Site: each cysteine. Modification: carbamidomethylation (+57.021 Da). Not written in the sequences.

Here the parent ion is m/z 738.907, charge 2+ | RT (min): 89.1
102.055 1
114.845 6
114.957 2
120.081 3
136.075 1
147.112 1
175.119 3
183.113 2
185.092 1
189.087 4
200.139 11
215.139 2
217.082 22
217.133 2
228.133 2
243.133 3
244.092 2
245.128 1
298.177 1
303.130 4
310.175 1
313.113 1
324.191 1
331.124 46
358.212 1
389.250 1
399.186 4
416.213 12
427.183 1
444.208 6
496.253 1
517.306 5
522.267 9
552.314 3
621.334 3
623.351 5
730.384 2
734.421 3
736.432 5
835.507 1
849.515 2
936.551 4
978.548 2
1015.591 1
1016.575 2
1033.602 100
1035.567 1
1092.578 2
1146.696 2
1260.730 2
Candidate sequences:
#1 SENIPSLLAYTLR (99%)
Formula: C66H109N17O21
Intensity explained: 83%
From protein: 26S proteasome non-ATPase regulatory subunit 1 homolog (AXG93_2458s1040, A0A176VH78)
Location: 222-234
Organism: Marchantia polymorpha
Measured neutral mass: 1475.799 Da
Order not fixed by the main ion series: S1-E2, T11-L12
Peak identities:
  175.119 y1
  389.250 y3
  552.314 y4
  623.351 y5
  736.432 y6
  849.515 y7
  936.551 y8
  1033.602 y9
  517.306 y9++
  1146.696 y10
  1260.730 y11
  217.082 b2
  331.124 b3
  444.208 b4
  1015.591 y9-H2O
  1016.575 y9-NH3
  313.113 b3-H2O
  427.183 b4-NH3
  189.087 a2
  303.130 a3
  416.213 a4
  185.092 int. PS
  200.139 int. NI-CO
  215.139 int. TL
  228.133 int. NI
  244.092 int. EN
  298.177 int. IPS
  102.055 immonium E
  136.075 immonium Y

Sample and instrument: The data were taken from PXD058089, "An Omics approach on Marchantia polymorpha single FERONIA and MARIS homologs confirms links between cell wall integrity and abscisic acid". This sample is of Marchantia polymorpha origin. Sample details: run type: fraction series; material: thallus with rhizoids; pooled conditions: Tak-1, Tak-2, Mpfer-1, Mpmri-1; extract: strong cation exchange fractionation; fraction: SCX fraction 8. Digestion was done with trypsin. The fragmentation method was HCD, and the measurements were made on Q Exactive Plus.